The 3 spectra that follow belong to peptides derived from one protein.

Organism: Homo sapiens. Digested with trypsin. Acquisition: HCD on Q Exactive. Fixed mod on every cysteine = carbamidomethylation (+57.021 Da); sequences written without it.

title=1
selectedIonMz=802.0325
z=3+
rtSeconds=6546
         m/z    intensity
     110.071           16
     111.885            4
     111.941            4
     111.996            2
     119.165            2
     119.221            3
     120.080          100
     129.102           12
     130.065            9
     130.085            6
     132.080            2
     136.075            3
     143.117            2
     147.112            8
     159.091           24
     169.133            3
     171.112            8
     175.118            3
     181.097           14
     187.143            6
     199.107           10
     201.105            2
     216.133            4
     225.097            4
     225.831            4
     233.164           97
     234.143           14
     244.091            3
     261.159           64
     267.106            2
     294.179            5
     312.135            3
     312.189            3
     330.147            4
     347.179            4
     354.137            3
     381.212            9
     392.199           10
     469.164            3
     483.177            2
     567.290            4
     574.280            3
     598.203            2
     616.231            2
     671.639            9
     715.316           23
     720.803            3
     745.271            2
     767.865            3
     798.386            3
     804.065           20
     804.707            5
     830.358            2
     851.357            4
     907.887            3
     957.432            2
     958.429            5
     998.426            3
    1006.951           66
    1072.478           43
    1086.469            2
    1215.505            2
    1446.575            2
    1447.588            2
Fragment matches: 110.071: immonium H, 120.080: immonium F, 129.102: y1-18, 130.085: y1-17, 147.112: y1, 159.091: immonium W, 171.112: internal PT-28, 181.097: internal PT-18, 199.107: internal PT, 216.133: y2-18, 225.097: internal SH, 233.164: a2, 234.143: y2, 244.091: internal NE, 261.159: b2, 267.106: internal HE, 294.179: internal PTL-18, 312.135: internal MPT-18, 312.189: internal PTL, 330.147: internal MPT, 354.137: internal SHE, 381.212: y3, 392.199: b3, 469.164: internal DSHE, 567.290: y4, 671.639: y16^3, 715.316: b12-18^2, 851.357: y13^2, 907.887: y14^2, 957.432: y7, 958.429: y15^2, 998.426: y16-17^2, 1006.951: y16^2, 1072.478: y17^2, 1086.469: y8
Likeliest peptide: FIMPTLFDSHEEFNEWFSK
Est. probability: 0.99
Close rivals: none in contention

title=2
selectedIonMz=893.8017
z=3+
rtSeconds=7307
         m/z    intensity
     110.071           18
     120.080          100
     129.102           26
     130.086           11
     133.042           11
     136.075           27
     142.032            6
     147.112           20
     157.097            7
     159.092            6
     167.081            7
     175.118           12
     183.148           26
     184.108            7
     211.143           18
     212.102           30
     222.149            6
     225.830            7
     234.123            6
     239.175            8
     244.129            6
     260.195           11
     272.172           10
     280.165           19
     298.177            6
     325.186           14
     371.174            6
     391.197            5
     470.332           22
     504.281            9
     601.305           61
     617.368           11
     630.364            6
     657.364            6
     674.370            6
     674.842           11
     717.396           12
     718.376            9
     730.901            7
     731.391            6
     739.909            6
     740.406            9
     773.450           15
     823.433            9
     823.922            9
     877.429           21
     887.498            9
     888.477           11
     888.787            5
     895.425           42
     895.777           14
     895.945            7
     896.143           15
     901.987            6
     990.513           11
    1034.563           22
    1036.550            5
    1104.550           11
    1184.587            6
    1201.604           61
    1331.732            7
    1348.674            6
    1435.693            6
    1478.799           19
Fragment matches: 120.080: immonium F, 129.102: y1-18, 130.086: y1-17, 133.042: immonium C(cam), 147.112: y1, 157.097: internal GV, 183.148: internal PL-28, 184.108: internal PN-28, 211.143: internal PL, 212.102: internal PN, 244.129: b2, 260.195: y2, 280.165: internal PLS-18, 298.177: internal PLS, 325.186: internal PNL, 371.174: internal CPL, 391.197: b3, 470.332: y4, 504.281: b4, 601.305: y10^2, 617.368: b5, 630.364: y5, 657.364: b6-17, 674.842: y11^2, 717.396: y6, 730.901: b13-18^2, 731.391: b13-17^2, 739.909: b13^2, 740.406: b13^2 M+1, 773.450: b7, 823.433: y14^2, 877.429: y7, 887.498: b8, 901.987: b16^2, 990.513: y8, 1034.563: b9, 1104.550: y9, 1184.587: y10-17, 1201.604: y10, 1331.732: b12, 1348.674: y11, 1435.693: y12, 1478.799: b13
Likeliest peptide: KDFLLGVNFPLSFPNLCSCPLLK
Est. probability: 0.99
Close rivals: none in contention

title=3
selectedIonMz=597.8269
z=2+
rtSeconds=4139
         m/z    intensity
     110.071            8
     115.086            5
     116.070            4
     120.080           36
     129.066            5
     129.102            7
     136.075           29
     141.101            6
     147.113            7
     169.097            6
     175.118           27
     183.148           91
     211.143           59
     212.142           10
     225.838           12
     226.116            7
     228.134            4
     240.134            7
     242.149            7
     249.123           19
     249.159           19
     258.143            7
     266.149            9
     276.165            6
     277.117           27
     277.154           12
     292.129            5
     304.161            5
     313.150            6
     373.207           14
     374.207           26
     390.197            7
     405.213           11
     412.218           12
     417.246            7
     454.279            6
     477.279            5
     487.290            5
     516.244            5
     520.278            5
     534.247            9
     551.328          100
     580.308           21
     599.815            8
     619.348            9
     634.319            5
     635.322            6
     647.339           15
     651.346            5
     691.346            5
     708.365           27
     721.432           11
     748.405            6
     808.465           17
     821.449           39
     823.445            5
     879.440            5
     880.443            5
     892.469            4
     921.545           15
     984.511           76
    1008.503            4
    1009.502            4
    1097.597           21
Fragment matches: 136.075: immonium Y, 175.118: y1, 183.148: a2, 211.143: b2, 242.149: internal LQ, 249.159: internal LY-28, 277.154: internal LY, 292.129: internal QY, 304.161: y2, 374.207: b3, 405.213: internal YLQ, 417.246: y3, 487.290: b4, 580.308: y4, 691.346: y5-17, 708.365: y5, 821.449: y6, 984.511: y7, 1097.597: y8
Likeliest peptide: PLYLQYLER
Est. probability: 0.99
Close rivals: none in contention

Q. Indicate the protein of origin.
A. Chromatin-remodeling ATPase INO80 (INO80, Q9ULG1).